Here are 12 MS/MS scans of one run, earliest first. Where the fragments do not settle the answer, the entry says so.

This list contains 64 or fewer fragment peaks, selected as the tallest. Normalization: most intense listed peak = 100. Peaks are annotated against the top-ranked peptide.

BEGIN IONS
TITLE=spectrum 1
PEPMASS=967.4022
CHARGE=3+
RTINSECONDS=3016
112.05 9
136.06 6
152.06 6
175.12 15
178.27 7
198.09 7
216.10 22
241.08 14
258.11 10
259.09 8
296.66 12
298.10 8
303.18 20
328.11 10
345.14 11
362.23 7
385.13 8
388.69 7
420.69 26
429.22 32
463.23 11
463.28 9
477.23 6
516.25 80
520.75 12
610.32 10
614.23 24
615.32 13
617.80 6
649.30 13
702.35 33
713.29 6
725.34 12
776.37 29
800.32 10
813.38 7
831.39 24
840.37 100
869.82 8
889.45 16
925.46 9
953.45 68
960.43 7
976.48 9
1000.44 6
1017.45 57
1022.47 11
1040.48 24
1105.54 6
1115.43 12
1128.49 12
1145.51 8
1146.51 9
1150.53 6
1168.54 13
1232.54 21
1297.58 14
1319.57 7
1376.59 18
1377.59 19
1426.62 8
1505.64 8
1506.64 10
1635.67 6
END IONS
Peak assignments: y1+ at 175.12 | y2+ at 303.18 | y5+ at 614.23 | y6+ at 713.29 | y7+ at 800.32 | y10+ at 1115.43 | b1+ at 362.23 | b2+ at 463.28 | b3+ at 610.32 | b4+ at 725.34 | b5+ at 840.37 | b6+ at 953.45 | b7+ at 1040.48 | b8+ at 1168.54 | b9+ at 1297.58 | b10+ at 1426.62 | y4-H3PO4+ at 429.22 | y5-H3PO4+ at 516.25 | y6-H3PO4+ at 615.32 | y7-H3PO4+ at 702.35 | y8-H3PO4+ at 831.39 | y9-H3PO4+ at 960.43 | y10-H3PO4+ at 1017.45 | y11-H3PO4+ at 1145.51 | y12-H3PO4+ at 1232.54 | y13-H3PO4+ at 1319.57 | y14-H3PO4+ at 1376.59 | y15-H3PO4+ at 1505.64 | b5-CH4SO+ at 776.37 | b6-CH4SO+ at 889.45 | b7-CH4SO+ at 976.48 | b7-H2O+ at 1022.47 | b8-H2O+ at 1150.53 | a6+ at 925.46 | internal SQ-H2O at 198.09 | internal SQ at 216.10 | internal EE-H2O at 241.08 | internal QE at 258.11 | internal EE at 259.09 | internal SQE at 345.14 | y11-H3PO4+ M+1 at 1146.51 | y14-H3PO4+ M+1 at 1377.59 | y15-H3PO4+ M+1 at 1506.64
Candidate sequences: {"[+304.2071]-GTM[+15.9949]DDISQEEGSSQGEESVSGS[+79.9663]QR": "near certain, 98%"}

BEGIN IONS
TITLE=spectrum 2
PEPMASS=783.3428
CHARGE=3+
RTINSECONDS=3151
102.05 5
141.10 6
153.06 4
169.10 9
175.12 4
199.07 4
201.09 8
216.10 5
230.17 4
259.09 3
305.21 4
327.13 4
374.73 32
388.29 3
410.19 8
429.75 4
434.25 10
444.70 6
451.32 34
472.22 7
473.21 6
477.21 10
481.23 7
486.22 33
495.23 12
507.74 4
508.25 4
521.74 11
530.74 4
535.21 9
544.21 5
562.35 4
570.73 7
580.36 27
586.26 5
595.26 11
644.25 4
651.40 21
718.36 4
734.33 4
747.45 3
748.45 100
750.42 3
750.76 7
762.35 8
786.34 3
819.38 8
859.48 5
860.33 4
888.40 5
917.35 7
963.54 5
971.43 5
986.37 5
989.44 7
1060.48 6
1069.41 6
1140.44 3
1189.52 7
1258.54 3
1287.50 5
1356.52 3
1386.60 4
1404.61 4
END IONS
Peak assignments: y1+ at 451.32 | y2+ at 580.36 | y3+ at 651.40 | y4+ at 748.45 | y4++ at 374.73 | y6+ at 963.54 | b1+ at 434.25 | b5+ at 860.33 | b6+ at 917.35 | y2-H2O+ at 562.35 | y5-NH3+ at 859.48 | y5-H2O++ at 429.75 | b5-H3PO4+ at 762.35 | b6-H3PO4+ at 819.38 | b7-H3PO4+ at 986.37 | b10-H3PO4+ at 1287.50 | internal PA-CO at 141.10 | internal PA at 169.10 | internal AE at 201.09 | internal SQ at 216.10 | immonium E at 102.05 | whole tag at 305.21
Candidate sequences: {"[+304.2071]-ES[+79.9663]GSDGS[+79.9663]TAESQPAEK[+304.2071]": "toss-up, 50%", "[+304.2071]-ESGS[+79.9663]DGS[+79.9663]TAESQPAEK[+304.2071]": "long shot, 35%", "[+304.2071]-ES[+79.9663]GSDGST[+79.9663]AESQPAEK[+304.2071]": "long shot, 5%", "[+304.2071]-ESGS[+79.9663]DGST[+79.9663]AESQPAEK[+304.2071]": "long shot, 5%"}

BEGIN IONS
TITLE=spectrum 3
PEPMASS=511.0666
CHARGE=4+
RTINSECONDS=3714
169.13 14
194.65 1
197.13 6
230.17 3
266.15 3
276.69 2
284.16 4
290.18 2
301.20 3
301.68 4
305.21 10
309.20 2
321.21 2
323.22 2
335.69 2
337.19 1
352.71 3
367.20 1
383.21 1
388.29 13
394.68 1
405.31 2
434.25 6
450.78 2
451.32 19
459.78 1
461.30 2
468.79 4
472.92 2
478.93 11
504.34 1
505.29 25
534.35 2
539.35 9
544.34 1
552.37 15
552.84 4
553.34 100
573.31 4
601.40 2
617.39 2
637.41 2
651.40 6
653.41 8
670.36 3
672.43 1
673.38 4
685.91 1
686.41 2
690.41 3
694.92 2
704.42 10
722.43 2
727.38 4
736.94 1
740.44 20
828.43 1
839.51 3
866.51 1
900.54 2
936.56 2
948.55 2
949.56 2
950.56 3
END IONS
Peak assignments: y1+ at 451.32 | y2+ at 552.37 | y2++ at 276.69 | y3+ at 653.41 | y4+ at 740.44 | y5+ at 839.51 | y6+ at 936.56 | y6++ at 468.79 | b1+ at 434.25 | b2+ at 505.29 | b4+ at 673.38 | b5++ at 553.34 | b7++ at 651.40 | b8++ at 694.92 | y2-H2O+ at 534.35 | y4-H2O+ at 722.43 | y6-H2O++ at 459.78 | b5-H2O++ at 544.34 | b8-H2O++ at 685.91 | internal PV-CO at 169.13 | internal PV at 197.13 | internal PVS-H2O at 266.15 | internal PVS at 284.16 | internal AK[+304.2071] at 504.34 | internal PAK[+304.2071] at 601.40 | internal APAK[+304.2071] at 672.43 | whole tag at 305.21 | b8-H2O++ M+1 at 686.41
Candidate sequences: {"[+304.2071]-EAPAK[+304.2071]PVSTTK[+304.2071]": "near certain, 99%"}

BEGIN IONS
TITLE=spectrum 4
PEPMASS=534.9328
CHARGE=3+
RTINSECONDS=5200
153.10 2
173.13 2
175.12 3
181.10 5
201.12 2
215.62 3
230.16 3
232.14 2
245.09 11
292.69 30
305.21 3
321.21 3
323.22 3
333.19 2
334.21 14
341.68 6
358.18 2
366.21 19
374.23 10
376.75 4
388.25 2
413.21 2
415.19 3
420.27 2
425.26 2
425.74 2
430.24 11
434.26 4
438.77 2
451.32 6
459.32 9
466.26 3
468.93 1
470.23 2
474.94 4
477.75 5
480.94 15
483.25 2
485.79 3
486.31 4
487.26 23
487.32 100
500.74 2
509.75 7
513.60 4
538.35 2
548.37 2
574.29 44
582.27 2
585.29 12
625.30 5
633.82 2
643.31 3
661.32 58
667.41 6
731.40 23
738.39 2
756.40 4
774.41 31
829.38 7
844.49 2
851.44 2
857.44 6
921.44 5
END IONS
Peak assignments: y1+ at 175.12 | y2+ at 232.14 | y3+ at 333.19 | y4+ at 430.24 | y4++ at 215.62 | y5+ at 487.26 | y6+ at 574.29 | y7+ at 661.32 | y8+ at 774.41 | y9+ at 921.44 | y10++ at 509.75 | b2+ at 585.29 | b4+ at 829.38 | y4-NH3+ at 413.21 | y5-NH3+ at 470.23 | y7-H2O+ at 643.31 | y8-H2O+ at 756.40 | y9-CH4SO+ at 857.44 | y10-CH4SO++ at 477.75 | y10-H2O++ at 500.74 | b2-H3PO4+ at 487.32 | b4-H3PO4+ at 731.40 | b5-H3PO4+ at 844.49 | parent-CH4SO+++ at 513.60 | internal LS-CO at 173.13 | internal LS at 201.12 | internal PM[+15.9949] at 245.09 | internal LPM[+15.9949] at 358.18 | whole tag at 305.21
Candidate sequences: {"[+304.2071]-S[+79.9663]LPM[+15.9949]LSSGPTGR": "near certain, 99%"}

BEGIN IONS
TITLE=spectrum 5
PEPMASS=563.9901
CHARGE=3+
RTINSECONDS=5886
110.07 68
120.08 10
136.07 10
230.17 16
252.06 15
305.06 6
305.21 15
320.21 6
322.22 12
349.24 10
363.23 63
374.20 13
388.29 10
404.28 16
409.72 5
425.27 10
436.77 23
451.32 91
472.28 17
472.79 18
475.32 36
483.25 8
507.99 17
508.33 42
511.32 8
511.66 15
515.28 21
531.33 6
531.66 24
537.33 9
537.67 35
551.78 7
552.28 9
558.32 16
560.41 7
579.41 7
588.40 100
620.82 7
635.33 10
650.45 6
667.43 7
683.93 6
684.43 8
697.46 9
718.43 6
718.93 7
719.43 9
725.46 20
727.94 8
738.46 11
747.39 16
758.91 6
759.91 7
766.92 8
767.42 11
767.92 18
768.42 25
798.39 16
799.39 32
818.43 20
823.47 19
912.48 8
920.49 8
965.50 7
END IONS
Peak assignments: none
Candidate sequences: unknown

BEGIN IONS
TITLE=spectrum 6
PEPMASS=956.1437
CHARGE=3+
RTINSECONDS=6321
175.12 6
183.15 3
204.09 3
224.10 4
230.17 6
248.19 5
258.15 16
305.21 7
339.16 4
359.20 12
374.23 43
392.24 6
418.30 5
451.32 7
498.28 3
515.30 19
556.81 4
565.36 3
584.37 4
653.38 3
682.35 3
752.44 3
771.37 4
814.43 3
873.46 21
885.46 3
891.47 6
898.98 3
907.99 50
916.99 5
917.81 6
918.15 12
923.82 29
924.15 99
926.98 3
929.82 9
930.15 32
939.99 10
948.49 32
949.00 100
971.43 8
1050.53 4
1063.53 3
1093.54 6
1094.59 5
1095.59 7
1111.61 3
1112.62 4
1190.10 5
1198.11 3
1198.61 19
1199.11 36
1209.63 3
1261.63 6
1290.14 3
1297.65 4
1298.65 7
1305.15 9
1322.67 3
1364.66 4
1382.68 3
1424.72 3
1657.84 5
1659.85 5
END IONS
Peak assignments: y1+ at 175.12 | y3+ at 359.20 | y4+ at 515.30 | y4++ at 258.15 | y10+ at 1111.61 | y18++ at 948.49 | y23++ at 1198.11 | b3+ at 682.35 | b6+ at 971.43 | y4-NH3+ at 498.28 | y7-NH3+ at 771.37 | y10-NH3+ at 1094.59 | y12-NH3+ at 1322.67 | y18-NH3++ at 939.99 | b3-H3PO4+ at 584.37 | b6-H3PO4+ at 873.46 | b14-H3PO4+ at 1657.84 | whole tag at 305.21
Candidate sequences: {"[+304.2071]-S[+79.9663]PISSDPTASVTNNPILSADRPSR": "very likely, 85%"}

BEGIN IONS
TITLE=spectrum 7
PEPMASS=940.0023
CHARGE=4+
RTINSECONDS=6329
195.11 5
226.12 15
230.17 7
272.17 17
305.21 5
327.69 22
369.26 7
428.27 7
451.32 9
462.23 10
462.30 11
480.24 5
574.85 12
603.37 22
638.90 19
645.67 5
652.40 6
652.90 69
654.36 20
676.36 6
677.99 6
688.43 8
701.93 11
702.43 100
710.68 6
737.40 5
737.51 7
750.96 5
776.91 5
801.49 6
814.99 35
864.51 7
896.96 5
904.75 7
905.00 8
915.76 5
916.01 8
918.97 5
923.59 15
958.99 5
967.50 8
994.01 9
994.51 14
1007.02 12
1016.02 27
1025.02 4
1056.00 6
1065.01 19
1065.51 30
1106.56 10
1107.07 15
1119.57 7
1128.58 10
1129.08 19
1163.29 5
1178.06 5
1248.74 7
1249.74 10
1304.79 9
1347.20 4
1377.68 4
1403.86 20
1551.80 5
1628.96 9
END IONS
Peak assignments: y2+ at 272.17 | y3+ at 428.27 | y5+ at 654.36 | y5++ at 327.69 | y18+++ at 677.99 | y19++ at 1065.01 | b1+ at 737.51 | b1++ at 369.26 | b2+ at 923.59 | b2++ at 462.30 | b4++ at 574.85 | b5++ at 603.37 | b6+ at 1304.79 | b6++ at 652.90 | b7+ at 1403.86 | b7++ at 702.43 | b8++ at 750.96 | b9+ at 1628.96 | b9++ at 814.99 | y6-H3PO4+ at 737.40 | y14-H3PO4+ at 1551.80 | y17-H3PO4++ at 918.97 | y18-H3PO4++ at 967.50 | y19-H3PO4++ at 1016.02 | y19-H2O++ at 1056.00 | y21-H3PO4++ at 1128.58 | internal PP at 195.11 | internal PQ at 226.12 | internal PPPST at 480.24 | whole tag at 305.21 | y19++ M+1 at 1065.51 | y21-H3PO4++ M+1 at 1129.08
Candidate sequences: {"[+304.2071]-K[+304.2071]WPQGVVPQPPPSTPATTEITTT[+79.9663]PERPR": "very likely, 90%"}

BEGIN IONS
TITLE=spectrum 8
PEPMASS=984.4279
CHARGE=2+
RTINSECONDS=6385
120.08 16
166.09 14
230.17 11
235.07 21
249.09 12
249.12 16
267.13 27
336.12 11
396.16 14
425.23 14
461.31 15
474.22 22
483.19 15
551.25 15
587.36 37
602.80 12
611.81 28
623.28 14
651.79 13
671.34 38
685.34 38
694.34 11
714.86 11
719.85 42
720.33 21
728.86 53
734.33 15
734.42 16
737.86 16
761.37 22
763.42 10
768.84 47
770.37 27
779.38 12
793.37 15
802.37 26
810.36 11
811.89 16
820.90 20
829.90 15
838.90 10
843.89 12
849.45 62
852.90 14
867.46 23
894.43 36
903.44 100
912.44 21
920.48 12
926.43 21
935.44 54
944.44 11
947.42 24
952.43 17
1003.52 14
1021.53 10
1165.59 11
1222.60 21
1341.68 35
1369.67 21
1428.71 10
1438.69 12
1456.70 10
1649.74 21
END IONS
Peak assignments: y1+ at 166.09 | y2+ at 267.13 | b1+ at 461.31 | b5+ at 947.42 | b11++ at 734.33 | y2-H2O+ at 249.12 | y3-H2O+ at 396.16 | y4-H2O+ at 483.19 | b3-H3PO4+ at 587.36 | b4-H3PO4+ at 734.42 | b5-H3PO4+ at 849.45 | b6-H3PO4+ at 920.48 | b7-H3PO4+ at 1021.53 | b7-H2O++ at 551.25 | b9-H3PO4+ at 1165.59 | b9-H2O++ at 623.28 | b10-H3PO4+ at 1222.60 | b10-H3PO4++ at 611.81 | b10-H2O++ at 651.79 | b11-H3PO4+ at 1369.67 | b12-H3PO4+ at 1456.70 | b12-H3PO4++ at 728.86 | b12-H2O++ at 768.84 | b13-H3PO4++ at 802.37 | b14-H3PO4++ at 852.90 | parent-H3PO4++ at 935.44 | parent-CH4SO++ at 952.43 | internal SM[+15.9949] at 235.07 | internal M[+15.9949]T at 249.09 | internal SM[+15.9949]T at 336.12 | immonium F at 120.08
Candidate sequences: {"[+304.2071]-RGS[+79.9663]FDATGSGFSM[+15.9949]TF": "near certain, 99%"}

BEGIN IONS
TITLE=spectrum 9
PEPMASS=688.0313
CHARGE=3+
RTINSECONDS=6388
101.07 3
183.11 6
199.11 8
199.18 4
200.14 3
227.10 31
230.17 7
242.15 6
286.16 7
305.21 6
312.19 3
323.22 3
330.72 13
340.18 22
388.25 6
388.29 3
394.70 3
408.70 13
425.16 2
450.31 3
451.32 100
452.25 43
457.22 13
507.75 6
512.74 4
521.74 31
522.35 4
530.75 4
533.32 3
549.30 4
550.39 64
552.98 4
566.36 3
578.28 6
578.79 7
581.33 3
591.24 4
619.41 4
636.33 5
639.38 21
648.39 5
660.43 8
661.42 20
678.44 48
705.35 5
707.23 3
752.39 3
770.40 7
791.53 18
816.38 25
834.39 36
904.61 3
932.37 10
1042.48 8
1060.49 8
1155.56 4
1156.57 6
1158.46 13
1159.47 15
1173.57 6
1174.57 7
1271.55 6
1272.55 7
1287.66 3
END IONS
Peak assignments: y1+ at 451.32 | y2+ at 550.39 | y3+ at 678.44 | y4+ at 791.53 | y5+ at 904.61 | b1+ at 452.25 | b2+ at 549.30 | b3+ at 636.33 | b5+ at 932.37 | b7+ at 1158.46 | b8+ at 1271.55 | y3-H2O+ at 660.43 | y3-NH3+ at 661.42 | b4-H3PO4+ at 705.35 | b5-H3PO4+ at 834.39 | b7-H3PO4+ at 1060.49 | b8-H3PO4+ at 1173.57 | internal EP-CO at 199.11 | internal EP at 227.10 | internal IQ at 242.15 | internal PEL at 340.18 | internal PELIQ at 581.33 | internal PSS[+79.9663]EPE at 707.23 | immonium Q at 101.07 | whole tag at 305.21 | b7+ M+1 at 1159.47 | b8-H3PO4+ M+1 at 1174.57 | b8+ M+1 at 1272.55
Candidate sequences: {"[+304.2071]-M[+15.9949]PSS[+79.9663]EPELIQVK[+304.2071]": "very likely, 95%"}

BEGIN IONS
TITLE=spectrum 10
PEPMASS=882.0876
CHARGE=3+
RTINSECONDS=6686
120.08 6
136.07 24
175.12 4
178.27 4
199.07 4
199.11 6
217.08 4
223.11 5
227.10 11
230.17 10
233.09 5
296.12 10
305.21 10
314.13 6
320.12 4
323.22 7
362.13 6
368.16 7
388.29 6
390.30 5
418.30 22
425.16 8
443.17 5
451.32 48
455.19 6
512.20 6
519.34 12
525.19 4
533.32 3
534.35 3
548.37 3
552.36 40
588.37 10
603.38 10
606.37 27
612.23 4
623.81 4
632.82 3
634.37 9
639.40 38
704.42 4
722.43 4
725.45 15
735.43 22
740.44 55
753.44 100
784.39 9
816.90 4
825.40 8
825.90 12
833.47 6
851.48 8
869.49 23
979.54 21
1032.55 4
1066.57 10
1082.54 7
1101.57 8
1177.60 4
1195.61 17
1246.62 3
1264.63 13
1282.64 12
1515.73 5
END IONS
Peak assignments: y1+ at 451.32 | y2+ at 552.36 | y3+ at 639.40 | y4+ at 740.44 | y5+ at 869.49 | y6+ at 1032.55 | b1+ at 418.30 | b2+ at 519.34 | b3+ at 606.37 | b4+ at 753.44 | b6+ at 979.54 | b7+ at 1066.57 | b8+ at 1195.61 | b9+ at 1282.64 | y2-H2O+ at 534.35 | y4-H2O+ at 722.43 | y5-H2O+ at 851.48 | y7-H3PO4+ at 1101.57 | y8-H3PO4++ at 632.82 | b3-H2O+ at 588.37 | b4-H2O+ at 735.43 | b8-H2O+ at 1177.60 | b9-H2O+ at 1264.63 | a1+ at 390.30 | a4+ at 725.45 | internal ES-H2O at 199.07 | internal PE-CO at 199.11 | internal ES at 217.08 | internal PE at 227.10 | internal PES-H2O at 296.12 | internal PES at 314.13 | internal PESE at 443.17 | immonium F at 120.08 | immonium Y at 136.07 | whole tag at 305.21
Candidate sequences: {"[+304.2071]-ITSFPESESYS[+79.9663]YETSTK[+304.2071]": "very likely, 90%", "[+304.2071]-ITSFPESES[+79.9663]YSYETSTK[+304.2071]": "long shot, 10%"}

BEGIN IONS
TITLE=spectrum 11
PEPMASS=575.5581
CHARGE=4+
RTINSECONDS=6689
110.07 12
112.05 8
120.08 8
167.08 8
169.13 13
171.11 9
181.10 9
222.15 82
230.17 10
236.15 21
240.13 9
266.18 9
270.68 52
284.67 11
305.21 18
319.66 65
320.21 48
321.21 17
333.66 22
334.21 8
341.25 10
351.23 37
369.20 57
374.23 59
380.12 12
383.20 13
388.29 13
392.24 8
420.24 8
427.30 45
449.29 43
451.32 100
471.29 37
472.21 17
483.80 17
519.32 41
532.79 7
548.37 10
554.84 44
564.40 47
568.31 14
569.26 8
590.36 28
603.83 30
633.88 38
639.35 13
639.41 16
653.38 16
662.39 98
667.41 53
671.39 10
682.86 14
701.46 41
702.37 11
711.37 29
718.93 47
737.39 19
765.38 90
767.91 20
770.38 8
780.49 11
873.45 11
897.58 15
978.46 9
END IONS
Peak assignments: y1+ at 451.32 | y2+ at 564.40 | y3+ at 701.46 | y3++ at 351.23 | y5+ at 897.58 | y5++ at 449.29 | y6++ at 532.79 | y7++ at 568.31 | y8++ at 603.83 | y9++ at 639.35 | y10++ at 682.86 | y11++ at 711.37 | y12++ at 767.91 | b1+ at 472.21 | b2+ at 569.26 | b4+ at 765.38 | y6-H3PO4++ at 483.80 | y7-H3PO4++ at 519.32 | y8-H3PO4++ at 554.84 | y9-H3PO4++ at 590.36 | y10-H3PO4++ at 633.88 | y11-H3PO4++ at 662.39 | y11-H2O++ at 702.37 | y12-H3PO4++ at 718.93 | b2-H3PO4+ at 471.29 | b4-H3PO4+ at 667.41 | b5-H3PO4+ at 780.49 | a4+ at 737.39 | internal LG at 171.11 | immonium H at 110.07 | whole tag at 305.21
Candidate sequences: {"[+304.2071]-S[+79.9663]PPVLGSAAAS[+79.9663]PVHLK[+304.2071]": "near certain, 99%"}

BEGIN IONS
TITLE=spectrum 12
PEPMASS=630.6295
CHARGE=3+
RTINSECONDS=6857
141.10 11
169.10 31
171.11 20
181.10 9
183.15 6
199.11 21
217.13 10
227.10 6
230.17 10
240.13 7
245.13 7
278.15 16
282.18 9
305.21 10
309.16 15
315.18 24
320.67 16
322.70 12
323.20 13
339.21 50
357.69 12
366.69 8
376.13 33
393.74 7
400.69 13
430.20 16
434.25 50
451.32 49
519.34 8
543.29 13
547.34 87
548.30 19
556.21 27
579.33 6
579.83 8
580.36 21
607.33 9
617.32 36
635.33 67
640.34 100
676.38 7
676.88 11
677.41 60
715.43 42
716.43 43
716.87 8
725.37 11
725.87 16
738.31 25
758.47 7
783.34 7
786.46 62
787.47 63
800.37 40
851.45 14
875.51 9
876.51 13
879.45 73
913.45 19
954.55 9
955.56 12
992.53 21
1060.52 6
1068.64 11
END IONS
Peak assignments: y6+ at 738.31 | b1+ at 434.25 | b2+ at 548.30 | b3+ at 635.33 | b5+ at 879.45 | b6+ at 992.53 | y3-H3PO4+ at 315.18 | y4-H3PO4+ at 430.20 | y5-H3PO4+ at 543.29 | y6-H3PO4+ at 640.34 | y6-H3PO4++ at 320.67 | y7-H3PO4+ at 800.37 | y7-H3PO4++ at 400.69 | y8-H3PO4+ at 913.45 | y9-H3PO4+ at 1060.52 | b3-H2O+ at 617.32 | a3+ at 607.33 | a5+ at 851.45 | whole tag at 305.21
Candidate sequences: {"[+304.2071]-ENSPFLC[+57.0215]PLDAS[+79.9663]R": "very likely, 95%"}

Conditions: Phosphoproteomics runs (pSer/pThr/pTyr) of TMT-labelled multiplexed samples, acquired in several TMT batches, each fractionated before LC-MS. TMT-labelled peptides enriched for phosphopeptides (pS/pT/pY), fractionated, analysed by LC-MS with a 180 min gradient. Enzyme used for proteolysis: trypsin. Fragment ions were generated by HCD.